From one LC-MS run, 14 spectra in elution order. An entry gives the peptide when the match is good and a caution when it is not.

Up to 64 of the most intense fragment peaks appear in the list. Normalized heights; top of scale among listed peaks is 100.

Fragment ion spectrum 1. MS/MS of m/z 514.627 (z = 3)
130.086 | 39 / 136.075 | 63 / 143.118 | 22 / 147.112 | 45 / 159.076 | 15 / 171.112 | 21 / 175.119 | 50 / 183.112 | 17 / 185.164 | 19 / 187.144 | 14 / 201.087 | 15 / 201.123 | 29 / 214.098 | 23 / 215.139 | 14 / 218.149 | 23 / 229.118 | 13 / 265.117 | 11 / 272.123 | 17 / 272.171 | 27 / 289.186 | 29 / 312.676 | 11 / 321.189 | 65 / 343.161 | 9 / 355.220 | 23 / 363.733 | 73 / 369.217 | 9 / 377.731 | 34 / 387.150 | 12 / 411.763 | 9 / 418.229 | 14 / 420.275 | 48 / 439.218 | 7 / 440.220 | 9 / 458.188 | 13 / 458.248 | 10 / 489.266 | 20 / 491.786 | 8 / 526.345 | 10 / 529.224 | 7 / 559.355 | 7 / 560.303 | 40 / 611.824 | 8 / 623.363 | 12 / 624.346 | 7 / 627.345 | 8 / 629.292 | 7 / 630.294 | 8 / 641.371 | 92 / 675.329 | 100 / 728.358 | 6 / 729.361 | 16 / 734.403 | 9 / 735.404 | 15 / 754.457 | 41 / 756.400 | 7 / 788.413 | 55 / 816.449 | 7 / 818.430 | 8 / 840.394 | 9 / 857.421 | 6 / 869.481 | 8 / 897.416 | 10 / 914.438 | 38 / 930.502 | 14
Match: LRTGVAVGIN(+0.98)GDVAAK
P(correct): 85%
Could also be: none close
Precursor neutral mass: 1540.859 Da; Order taken from the database: L1-G8, G11-V13
Fragment annotation: {"675.329": "y(7)", "788.413": "y(8)", "147.112": "y(1)", "754.457": "b(8)", "560.303": "y(6)", "130.086": "y(1)-17", "377.731": "b(8)^2", "289.186": "y(3)", "201.123": "y(2)-17", "218.149": "y(2)", "272.123": "int GDV", "387.150": "int N(+0.98)GDV", "343.161": "int GIN(+0.98)G", "369.217": "b(8)-17^2", "627.345": "b(13)^2", "491.786": "b(10)^2"}

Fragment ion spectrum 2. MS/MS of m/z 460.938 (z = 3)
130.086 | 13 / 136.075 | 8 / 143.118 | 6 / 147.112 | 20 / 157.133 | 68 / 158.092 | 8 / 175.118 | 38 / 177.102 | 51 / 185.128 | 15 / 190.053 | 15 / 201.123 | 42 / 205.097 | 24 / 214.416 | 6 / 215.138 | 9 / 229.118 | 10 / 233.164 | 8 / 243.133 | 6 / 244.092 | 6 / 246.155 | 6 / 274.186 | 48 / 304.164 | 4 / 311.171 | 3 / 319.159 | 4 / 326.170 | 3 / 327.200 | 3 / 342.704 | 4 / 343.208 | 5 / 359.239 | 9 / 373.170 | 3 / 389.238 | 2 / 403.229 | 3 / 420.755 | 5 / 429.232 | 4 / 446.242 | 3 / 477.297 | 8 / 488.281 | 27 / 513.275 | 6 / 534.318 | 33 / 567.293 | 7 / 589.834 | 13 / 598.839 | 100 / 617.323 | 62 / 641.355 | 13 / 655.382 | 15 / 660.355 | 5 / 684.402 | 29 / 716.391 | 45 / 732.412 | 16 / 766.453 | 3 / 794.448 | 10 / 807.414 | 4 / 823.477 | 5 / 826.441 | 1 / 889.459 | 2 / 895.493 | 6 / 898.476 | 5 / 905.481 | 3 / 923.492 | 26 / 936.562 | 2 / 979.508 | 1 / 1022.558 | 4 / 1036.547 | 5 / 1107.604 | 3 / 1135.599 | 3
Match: unidentified
Precursor neutral mass: 1379.792 Da

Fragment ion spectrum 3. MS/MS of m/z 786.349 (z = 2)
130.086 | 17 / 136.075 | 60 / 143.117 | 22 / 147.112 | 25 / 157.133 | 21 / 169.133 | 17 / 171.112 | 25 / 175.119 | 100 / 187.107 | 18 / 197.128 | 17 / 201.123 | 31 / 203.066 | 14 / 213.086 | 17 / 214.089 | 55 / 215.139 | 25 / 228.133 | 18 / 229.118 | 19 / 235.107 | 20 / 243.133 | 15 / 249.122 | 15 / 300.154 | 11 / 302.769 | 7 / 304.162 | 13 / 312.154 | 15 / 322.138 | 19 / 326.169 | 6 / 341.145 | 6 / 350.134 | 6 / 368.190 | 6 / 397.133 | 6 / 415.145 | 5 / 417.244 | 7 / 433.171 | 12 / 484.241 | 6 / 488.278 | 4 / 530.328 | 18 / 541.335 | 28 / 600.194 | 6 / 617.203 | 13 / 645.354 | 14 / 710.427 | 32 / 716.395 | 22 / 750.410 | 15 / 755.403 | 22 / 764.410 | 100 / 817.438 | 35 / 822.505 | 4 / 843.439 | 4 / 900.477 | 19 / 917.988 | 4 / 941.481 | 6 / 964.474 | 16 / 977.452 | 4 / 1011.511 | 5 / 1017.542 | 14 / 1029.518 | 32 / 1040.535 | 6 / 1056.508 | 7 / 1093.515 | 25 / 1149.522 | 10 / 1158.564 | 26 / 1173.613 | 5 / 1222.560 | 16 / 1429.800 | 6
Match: SN(+0.98)FQ(+0.98)EM(+15.99)TADLLER
P(correct): 98%
Could also be: none close
Precursor neutral mass: 1570.683 Da; Order taken from the database: S1-N2
Fragment annotation: {"175.119": "y(1)", "817.438": "y(7)", "1029.518": "y(9)-64", "1158.564": "y(10)-64", "1093.515": "y(9)", "716.395": "y(6)", "900.477": "y(8)-64", "322.138": "a(3)", "530.328": "y(4)", "964.474": "y(8)", "1222.560": "y(10)", "203.066": "b(2)", "645.354": "y(5)", "304.162": "y(2)", "300.154": "int ADL", "417.244": "y(3)", "350.134": "b(3)"}

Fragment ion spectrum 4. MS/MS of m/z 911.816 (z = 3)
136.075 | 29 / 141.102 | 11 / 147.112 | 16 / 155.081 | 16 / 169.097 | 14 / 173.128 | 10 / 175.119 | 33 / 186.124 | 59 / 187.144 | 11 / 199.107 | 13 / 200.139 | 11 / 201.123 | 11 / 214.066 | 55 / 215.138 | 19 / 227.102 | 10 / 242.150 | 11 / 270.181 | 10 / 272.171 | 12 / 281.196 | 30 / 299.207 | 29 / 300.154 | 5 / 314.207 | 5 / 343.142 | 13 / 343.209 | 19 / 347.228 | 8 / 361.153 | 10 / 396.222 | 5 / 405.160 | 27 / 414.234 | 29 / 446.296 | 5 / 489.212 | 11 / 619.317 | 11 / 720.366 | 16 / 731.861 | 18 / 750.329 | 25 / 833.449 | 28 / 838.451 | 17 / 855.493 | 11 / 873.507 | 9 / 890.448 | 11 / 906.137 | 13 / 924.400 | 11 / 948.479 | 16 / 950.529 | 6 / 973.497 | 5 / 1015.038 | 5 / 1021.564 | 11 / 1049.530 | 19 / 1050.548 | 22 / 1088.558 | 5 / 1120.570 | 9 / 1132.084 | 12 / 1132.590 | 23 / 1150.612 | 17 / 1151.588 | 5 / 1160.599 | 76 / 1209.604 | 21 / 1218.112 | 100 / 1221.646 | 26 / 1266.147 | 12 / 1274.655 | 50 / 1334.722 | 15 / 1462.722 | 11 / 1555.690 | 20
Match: GKLDGYALRVPVPTGSATDLTFEAPR picked at isotope +2
P(correct): 90%
Could also be: none close
Precursor neutral mass: 2732.426 Da (M+2 peak); Order taken from the database: G1-K2, G5-V12, P13-S16, F22-E23
Fragment annotation: {"186.124": "b(2)", "175.119": "y(1)", "281.196": "b(3)-18", "299.207": "b(3)", "136.075": "Y immonium", "414.234": "b(4)", "833.449": "y(7)", "1221.646": "b(24)-18^2", "1049.530": "y(9)", "343.209": "y(3)", "731.861": "y(14)^2", "1150.612": "y(22)-18^2", "948.479": "y(8)", "720.366": "y(6)", "169.097": "b(2)-17", "199.107": "b(4)-17^2", "272.171": "y(2)", "141.102": "b(3)-18^2", "1462.722": "y(14)", "619.317": "y(5)", "1120.570": "y(10)", "396.222": "b(4)-18"}

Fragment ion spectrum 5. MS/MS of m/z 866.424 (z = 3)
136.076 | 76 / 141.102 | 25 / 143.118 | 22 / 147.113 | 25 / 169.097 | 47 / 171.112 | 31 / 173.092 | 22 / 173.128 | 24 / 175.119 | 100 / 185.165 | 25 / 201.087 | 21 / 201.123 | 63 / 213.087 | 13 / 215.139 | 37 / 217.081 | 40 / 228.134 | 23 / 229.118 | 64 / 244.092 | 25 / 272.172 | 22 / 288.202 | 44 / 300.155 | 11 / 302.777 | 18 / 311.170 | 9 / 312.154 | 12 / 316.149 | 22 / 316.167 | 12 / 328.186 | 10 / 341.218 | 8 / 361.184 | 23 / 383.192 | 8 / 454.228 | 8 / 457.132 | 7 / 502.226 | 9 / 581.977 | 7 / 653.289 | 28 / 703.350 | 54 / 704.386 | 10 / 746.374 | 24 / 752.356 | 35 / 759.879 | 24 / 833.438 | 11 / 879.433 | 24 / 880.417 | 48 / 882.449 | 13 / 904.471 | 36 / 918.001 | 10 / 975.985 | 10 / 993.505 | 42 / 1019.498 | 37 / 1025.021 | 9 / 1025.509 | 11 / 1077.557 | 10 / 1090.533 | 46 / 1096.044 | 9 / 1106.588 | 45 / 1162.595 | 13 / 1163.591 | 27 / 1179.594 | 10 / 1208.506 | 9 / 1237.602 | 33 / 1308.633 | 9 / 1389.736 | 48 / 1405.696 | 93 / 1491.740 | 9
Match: SEVFSTAEDNQPSVLIQVYQ(+0.98)GER
P(correct): 90%
Could also be: none close
Precursor neutral mass: 2596.250 Da; Order taken from the database: S1-E2, F4-Q11, P12-V14, Y19-Q20, G21-E22
Fragment annotation: {"175.119": "y(1)", "136.076": "Y immonium", "880.417": "y(7)", "1389.736": "y(12)", "1106.588": "y(9)", "993.505": "y(8)", "217.081": "b(2)", "752.356": "y(6)", "653.289": "y(5)", "361.184": "y(3)", "316.149": "b(3)", "1208.506": "b(11)", "341.218": "int IQV"}

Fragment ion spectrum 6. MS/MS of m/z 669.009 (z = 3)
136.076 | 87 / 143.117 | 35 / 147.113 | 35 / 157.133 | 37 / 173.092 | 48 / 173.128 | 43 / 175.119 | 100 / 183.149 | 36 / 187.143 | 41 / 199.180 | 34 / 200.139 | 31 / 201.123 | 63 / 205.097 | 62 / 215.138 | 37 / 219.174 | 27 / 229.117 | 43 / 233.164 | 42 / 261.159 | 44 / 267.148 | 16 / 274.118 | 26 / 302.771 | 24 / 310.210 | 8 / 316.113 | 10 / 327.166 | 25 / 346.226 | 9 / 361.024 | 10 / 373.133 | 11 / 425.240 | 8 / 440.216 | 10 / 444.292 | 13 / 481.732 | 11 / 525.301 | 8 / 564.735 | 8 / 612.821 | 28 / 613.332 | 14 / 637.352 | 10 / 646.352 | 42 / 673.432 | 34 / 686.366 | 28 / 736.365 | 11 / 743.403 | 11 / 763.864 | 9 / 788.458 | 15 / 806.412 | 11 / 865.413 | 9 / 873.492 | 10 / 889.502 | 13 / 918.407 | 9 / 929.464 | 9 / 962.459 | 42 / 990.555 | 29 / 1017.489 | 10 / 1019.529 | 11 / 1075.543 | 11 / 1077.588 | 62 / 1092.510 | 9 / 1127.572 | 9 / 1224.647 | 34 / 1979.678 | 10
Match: FGAEDLFFSTTDTKGVIR picked at isotope +1
P(correct): 99%
Could also be: none close
Precursor neutral mass: 2004.005 Da (M+1 peak); Order taken from the database: F1-G2, A3-L6, T13-K14, G15-I17
Fragment annotation: {"175.119": "y(1)", "205.097": "b(2)", "1077.588": "y(10)", "673.432": "y(6)", "1224.647": "y(11)", "990.555": "y(9)", "686.366": "y(12)^2", "788.458": "y(7)", "889.502": "y(8)", "444.292": "y(4)", "373.133": "int GAED", "316.113": "int AED"}

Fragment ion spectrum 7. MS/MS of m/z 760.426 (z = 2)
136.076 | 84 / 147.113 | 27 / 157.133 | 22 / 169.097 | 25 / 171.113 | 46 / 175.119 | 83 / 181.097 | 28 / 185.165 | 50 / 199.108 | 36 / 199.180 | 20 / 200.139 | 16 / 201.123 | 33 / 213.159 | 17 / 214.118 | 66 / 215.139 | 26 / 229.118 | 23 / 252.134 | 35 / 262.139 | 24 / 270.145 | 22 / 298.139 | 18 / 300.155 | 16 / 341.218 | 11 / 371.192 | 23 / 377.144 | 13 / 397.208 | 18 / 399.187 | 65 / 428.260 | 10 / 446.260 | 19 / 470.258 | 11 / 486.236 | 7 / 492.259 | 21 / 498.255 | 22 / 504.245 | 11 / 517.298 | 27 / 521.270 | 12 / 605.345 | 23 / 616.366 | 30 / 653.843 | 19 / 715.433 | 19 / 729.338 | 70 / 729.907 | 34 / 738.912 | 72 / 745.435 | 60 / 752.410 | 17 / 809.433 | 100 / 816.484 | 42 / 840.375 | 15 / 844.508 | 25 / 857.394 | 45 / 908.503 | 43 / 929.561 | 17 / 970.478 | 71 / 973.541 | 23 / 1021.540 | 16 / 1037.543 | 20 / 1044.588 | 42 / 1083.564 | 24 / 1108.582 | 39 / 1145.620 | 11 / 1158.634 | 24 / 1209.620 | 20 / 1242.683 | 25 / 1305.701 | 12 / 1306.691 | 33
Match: LVPTAEVGFLGM(+15.99)IR picked at isotope +1
P(correct): 99%
Could also be: none close
Precursor neutral mass: 1518.837 Da (M+1 peak); Order taken from the database: L1-V2, G11-I13
Fragment annotation: {"809.433": "y(7)", "175.119": "y(1)", "399.187": "int PTAE", "745.435": "y(7)-64", "185.165": "a(2)", "908.503": "y(8)", "1044.588": "y(10)-64", "1108.582": "y(10)", "252.134": "int PTA-18", "1306.691": "y(12)", "844.508": "y(8)-64", "1242.683": "y(12)-64", "605.345": "y(5)", "973.541": "y(9)-64", "498.255": "int PTAEV", "270.145": "int PTA", "492.259": "y(4)", "1209.620": "y(11)", "1037.543": "y(9)", "653.843": "y(12)^2", "213.159": "b(2)", "752.410": "y(6)", "300.155": "int AEV", "428.260": "y(4)-64"}

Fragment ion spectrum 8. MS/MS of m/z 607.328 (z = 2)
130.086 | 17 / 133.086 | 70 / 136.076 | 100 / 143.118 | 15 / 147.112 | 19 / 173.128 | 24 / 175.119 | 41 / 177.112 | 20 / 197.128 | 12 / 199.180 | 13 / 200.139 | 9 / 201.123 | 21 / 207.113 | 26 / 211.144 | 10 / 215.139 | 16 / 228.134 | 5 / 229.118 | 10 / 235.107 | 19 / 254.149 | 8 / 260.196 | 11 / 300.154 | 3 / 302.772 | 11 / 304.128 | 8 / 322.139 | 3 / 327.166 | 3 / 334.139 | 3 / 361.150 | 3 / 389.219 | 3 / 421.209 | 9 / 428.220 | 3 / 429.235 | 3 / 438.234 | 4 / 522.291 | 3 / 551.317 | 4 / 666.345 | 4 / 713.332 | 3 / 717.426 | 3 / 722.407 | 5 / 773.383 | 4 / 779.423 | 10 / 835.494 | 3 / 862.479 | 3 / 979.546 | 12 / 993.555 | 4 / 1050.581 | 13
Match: YASLIDIW(+3.99)TK
P(correct): 90%
Could also be: none close
Precursor neutral mass: 1212.641 Da; Order taken from the database: W8-T9
Fragment annotation: {"136.076": "Y immonium", "207.113": "a(2)", "173.128": "int SL-28", "201.123": "int SL", "147.112": "y(1)", "235.107": "b(2)", "130.086": "y(1)-17", "1050.581": "y(9)", "979.546": "y(8)", "779.423": "y(6)", "229.118": "int ID", "421.209": "y(3)-17", "304.128": "b(3)-18", "438.234": "y(3)", "551.317": "y(4)", "666.345": "y(5)", "322.139": "b(3)", "429.235": "int SLID"}

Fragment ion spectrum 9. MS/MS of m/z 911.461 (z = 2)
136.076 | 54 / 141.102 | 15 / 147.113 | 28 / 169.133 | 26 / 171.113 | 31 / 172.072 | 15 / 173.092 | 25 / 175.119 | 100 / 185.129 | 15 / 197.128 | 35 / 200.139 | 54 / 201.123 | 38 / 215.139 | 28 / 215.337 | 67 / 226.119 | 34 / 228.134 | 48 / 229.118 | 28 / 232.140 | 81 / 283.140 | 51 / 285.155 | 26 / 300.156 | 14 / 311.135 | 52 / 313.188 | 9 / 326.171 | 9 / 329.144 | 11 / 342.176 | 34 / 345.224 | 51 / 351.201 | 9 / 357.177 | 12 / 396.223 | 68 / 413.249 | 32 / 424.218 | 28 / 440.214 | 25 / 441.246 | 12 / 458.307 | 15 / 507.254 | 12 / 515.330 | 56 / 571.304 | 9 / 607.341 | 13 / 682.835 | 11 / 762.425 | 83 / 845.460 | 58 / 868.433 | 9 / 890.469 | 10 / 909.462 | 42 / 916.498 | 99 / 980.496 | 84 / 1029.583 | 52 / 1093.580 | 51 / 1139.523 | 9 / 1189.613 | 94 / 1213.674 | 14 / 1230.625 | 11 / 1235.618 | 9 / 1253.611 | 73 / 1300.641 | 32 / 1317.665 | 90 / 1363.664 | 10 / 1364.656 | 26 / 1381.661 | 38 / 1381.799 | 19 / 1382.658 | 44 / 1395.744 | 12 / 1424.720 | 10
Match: LGNGVQC(+57.02)LAM(+15.99)GW(+3.99)GLLGR
P(correct): 90%
Could also be: none close
Precursor neutral mass: 1820.907 Da; Order taken from the database: L1-G2, G11-W12
Fragment annotation: {"175.119": "y(1)", "916.498": "y(9)-64", "1189.613": "y(11)-64", "1317.665": "y(12)-64", "980.496": "y(9)", "762.425": "y(7)", "232.140": "y(2)", "1253.611": "y(11)", "845.460": "y(8)-64", "515.330": "y(5)", "1029.583": "y(10)-64", "1093.580": "y(10)", "345.224": "y(3)", "1382.658": "y(12) 13C", "909.462": "y(8)", "1381.661": "y(12)", "342.176": "b(4)", "413.249": "a(5)", "171.113": "b(2)", "424.218": "b(5)-17", "285.155": "b(3)", "458.307": "y(4)", "441.246": "b(5)"}

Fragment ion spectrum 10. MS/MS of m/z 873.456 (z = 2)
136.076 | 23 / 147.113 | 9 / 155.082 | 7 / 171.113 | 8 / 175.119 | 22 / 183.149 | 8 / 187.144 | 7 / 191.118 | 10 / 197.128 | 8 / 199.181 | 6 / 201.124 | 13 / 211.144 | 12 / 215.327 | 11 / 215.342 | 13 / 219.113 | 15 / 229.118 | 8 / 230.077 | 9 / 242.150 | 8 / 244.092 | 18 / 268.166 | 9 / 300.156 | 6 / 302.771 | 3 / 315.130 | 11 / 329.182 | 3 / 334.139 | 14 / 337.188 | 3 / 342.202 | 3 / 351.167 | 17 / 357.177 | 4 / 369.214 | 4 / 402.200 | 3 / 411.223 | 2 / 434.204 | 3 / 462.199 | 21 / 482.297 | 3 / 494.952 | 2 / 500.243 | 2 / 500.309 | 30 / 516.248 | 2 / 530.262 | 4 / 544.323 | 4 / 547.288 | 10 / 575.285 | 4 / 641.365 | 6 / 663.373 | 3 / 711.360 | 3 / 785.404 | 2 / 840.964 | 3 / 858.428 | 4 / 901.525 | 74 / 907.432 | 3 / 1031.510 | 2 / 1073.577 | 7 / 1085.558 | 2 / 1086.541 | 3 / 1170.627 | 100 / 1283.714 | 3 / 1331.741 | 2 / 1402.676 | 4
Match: FADQIPGDPFIALQGR picked at isotope +1
P(correct): 99%
Could also be: none close
Precursor neutral mass: 1744.897 Da (M+1 peak); Order taken from the database: F1-A2, G7-D8, P9-I11, A12-G15
Fragment annotation: {"1170.627": "y(11)", "901.525": "y(8)", "175.119": "y(1)", "462.199": "b(4)", "244.092": "int DQ", "219.113": "b(2)", "334.139": "b(3)", "211.144": "int IP", "315.130": "int ADQ", "547.288": "a(5)", "191.118": "a(2)", "268.166": "int IPG", "242.150": "int QI", "183.149": "int IP-28", "155.082": "int PG", "1073.577": "y(10)", "357.177": "int DQI", "544.323": "y(5)", "575.285": "b(5)", "434.204": "a(4)", "1283.714": "y(12)"}

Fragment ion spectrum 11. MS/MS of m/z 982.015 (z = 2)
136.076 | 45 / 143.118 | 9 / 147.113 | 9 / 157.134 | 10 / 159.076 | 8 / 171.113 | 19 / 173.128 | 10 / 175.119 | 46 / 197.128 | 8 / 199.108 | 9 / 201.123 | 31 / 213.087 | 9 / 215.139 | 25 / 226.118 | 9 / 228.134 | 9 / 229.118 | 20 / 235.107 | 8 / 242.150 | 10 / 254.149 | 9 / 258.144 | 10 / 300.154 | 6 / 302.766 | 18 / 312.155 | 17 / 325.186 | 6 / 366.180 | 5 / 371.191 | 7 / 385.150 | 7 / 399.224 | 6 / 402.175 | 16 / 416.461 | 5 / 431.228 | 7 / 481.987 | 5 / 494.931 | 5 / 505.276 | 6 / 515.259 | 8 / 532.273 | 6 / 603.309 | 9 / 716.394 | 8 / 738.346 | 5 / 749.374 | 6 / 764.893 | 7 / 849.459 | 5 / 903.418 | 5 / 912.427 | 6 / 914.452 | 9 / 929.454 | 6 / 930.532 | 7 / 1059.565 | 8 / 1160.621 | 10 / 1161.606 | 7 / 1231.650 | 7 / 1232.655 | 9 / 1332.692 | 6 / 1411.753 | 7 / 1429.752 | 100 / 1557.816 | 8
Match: GLSFGAPTATETLLAEEVR picked at isotope +1
P(correct): 99%
Could also be: none close
Precursor neutral mass: 1962.015 Da (M+1 peak); Order taken from the database: G1-L2, G5-A6, T12-L13, E16-V18
Fragment annotation: {"1429.752": "y(13)", "175.119": "y(1)", "171.113": "b(2)", "258.144": "b(3)", "1160.621": "y(10)", "603.309": "y(5)", "143.118": "a(2)", "226.118": "int GAP", "1232.655": "y(11) 13C", "515.259": "b(6)-18", "1557.816": "y(15)", "1059.565": "y(9)", "716.394": "y(6)", "1231.650": "y(11)", "930.532": "y(8)", "371.191": "int PTAT", "1411.753": "y(13)-18", "1332.692": "y(12)", "532.273": "y(4)"}

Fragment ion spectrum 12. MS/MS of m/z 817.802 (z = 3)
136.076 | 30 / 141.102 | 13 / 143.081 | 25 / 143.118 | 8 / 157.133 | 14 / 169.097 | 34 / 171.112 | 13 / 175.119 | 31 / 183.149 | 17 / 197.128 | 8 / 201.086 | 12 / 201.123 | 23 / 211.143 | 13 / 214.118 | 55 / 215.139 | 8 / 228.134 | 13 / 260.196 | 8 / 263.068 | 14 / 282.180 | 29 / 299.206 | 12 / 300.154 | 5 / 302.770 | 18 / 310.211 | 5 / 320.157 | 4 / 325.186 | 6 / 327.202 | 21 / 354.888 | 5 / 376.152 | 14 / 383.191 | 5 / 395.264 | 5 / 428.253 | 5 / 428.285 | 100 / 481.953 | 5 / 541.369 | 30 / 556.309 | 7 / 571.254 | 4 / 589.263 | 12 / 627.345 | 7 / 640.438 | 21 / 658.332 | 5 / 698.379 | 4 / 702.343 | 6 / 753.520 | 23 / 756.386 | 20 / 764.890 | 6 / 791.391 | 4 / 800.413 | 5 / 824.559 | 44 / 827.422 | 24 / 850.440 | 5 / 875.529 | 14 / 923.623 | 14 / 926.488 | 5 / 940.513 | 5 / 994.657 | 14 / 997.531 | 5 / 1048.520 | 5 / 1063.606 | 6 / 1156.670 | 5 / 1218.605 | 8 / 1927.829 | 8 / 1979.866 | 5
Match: AAALN(+0.98)M(+15.99)IPTKTGAAQ(+0.98)AVALVLPALK
P(correct): 98%
Could also be: none close
Precursor neutral mass: 2450.384 Da; Order taken from the database: N5-M6, P8-Q15, P22-A23, L24-K25
Fragment annotation: {"428.285": "y(4)", "214.118": "b(3)", "824.559": "y(8)", "169.097": "int PA", "541.369": "y(5)", "282.180": "int LPA", "143.081": "b(2)", "753.520": "y(7)", "327.202": "b(4)", "640.438": "y(6)", "183.149": "int IP-28", "994.657": "y(10)", "376.152": "int LN(+0.98)M(+15.99)", "875.529": "y(18)^2", "263.068": "int N(+0.98)M(+15.99)", "923.623": "y(9)", "171.112": "int AV", "141.102": "int PA-28", "211.143": "int IP", "589.263": "b(6)", "299.206": "a(4)", "201.086": "int AQ(+0.98)", "143.118": "int AV-28", "260.196": "y(2)", "556.309": "int PTKTGA", "702.343": "b(7)", "764.890": "b(16)^2", "310.211": "int VLP", "300.154": "int ALN(+0.98)", "395.264": "int LPAL", "571.254": "b(6)-18"}

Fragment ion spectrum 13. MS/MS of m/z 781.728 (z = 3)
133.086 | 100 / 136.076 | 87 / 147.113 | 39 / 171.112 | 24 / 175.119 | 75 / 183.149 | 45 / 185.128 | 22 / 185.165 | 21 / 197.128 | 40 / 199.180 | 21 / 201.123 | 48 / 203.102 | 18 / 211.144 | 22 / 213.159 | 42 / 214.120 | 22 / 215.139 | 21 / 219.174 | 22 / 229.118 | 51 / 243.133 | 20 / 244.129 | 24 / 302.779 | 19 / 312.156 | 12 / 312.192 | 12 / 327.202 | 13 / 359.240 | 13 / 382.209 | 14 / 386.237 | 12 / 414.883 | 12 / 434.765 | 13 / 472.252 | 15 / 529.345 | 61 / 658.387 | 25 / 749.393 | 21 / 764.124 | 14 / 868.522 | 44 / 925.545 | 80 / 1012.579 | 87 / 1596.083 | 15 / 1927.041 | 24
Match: TTFGEDYGVTM(+15.99)VTGPLEGLLAR
P(correct): 90%
Could also be: none close
Precursor neutral mass: 2342.162 Da; Order taken from the database: F3-T13, G18-L19, L20-A21
Fragment annotation: {"136.076": "Y immonium", "925.545": "y(9)", "175.119": "y(1)", "529.345": "y(5)", "868.522": "y(8)", "658.387": "y(6)", "203.102": "b(2)", "434.765": "y(8)^2", "359.240": "y(3)", "386.237": "y(7)^2"}

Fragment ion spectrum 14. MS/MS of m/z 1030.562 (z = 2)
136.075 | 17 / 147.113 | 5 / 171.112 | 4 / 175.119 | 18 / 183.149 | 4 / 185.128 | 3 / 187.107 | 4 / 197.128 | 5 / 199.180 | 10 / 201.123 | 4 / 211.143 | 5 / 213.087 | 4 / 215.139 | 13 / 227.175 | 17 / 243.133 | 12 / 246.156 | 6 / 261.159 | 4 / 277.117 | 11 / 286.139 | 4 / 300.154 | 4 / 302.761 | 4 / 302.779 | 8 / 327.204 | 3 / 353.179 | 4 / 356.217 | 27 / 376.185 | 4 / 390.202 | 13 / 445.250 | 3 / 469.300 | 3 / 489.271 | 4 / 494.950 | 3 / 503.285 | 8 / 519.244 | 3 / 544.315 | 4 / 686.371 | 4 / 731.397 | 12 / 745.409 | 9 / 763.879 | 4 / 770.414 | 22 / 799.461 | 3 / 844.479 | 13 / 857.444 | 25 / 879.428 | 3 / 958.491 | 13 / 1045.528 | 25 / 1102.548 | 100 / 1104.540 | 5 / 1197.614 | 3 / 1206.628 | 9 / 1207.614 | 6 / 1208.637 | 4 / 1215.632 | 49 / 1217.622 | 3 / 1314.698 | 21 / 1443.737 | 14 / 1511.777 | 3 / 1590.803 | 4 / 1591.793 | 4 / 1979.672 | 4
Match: LLELFEVIGSTSPEVAQAR picked at isotope +1
P(correct): 99%
Could also be: none close
Precursor neutral mass: 2059.109 Da (M+1 peak); Order taken from the database: P13-E14, A16-Q17
Fragment annotation: {"1102.548": "y(11)", "1215.632": "y(12)", "356.217": "b(3)", "857.444": "y(8)", "1045.528": "y(10)", "770.414": "y(7)", "1314.698": "y(13)", "175.119": "y(1)", "227.175": "b(2)", "1443.737": "y(14)", "844.479": "b(7)", "958.491": "y(9)", "390.202": "int ELF", "215.139": "int LE-28", "243.133": "int LE", "277.117": "int FE", "199.180": "a(2)", "745.409": "b(6)", "503.285": "int LELF", "246.156": "y(2)", "171.112": "int IG", "1591.793": "y(15) 13C", "261.159": "int LF", "300.154": "int EVA", "286.139": "int TSP", "489.271": "int LFEV", "1590.803": "y(15)", "544.315": "y(5)", "376.185": "int FEV", "1197.614": "y(12)-18", "519.244": "int ELFE", "469.300": "b(4)", "445.250": "y(4)"}

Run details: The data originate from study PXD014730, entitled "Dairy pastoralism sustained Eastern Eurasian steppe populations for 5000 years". Ancient dental calculus from individuals at archaeological sites in the Eastern Eurasian steppe was analysed by shotgun proteomics to detect dietary milk proteins. The aim was to date the onset of ruminant and horse dairying across about 5000 years. Experimental condition: organism: Homo sapiens (ancient); material: dental calculus; extract: demineralized, SP3 protein extraction. Proteins were proteolysed with trypsin. Mass spectrometer: Q Exactive.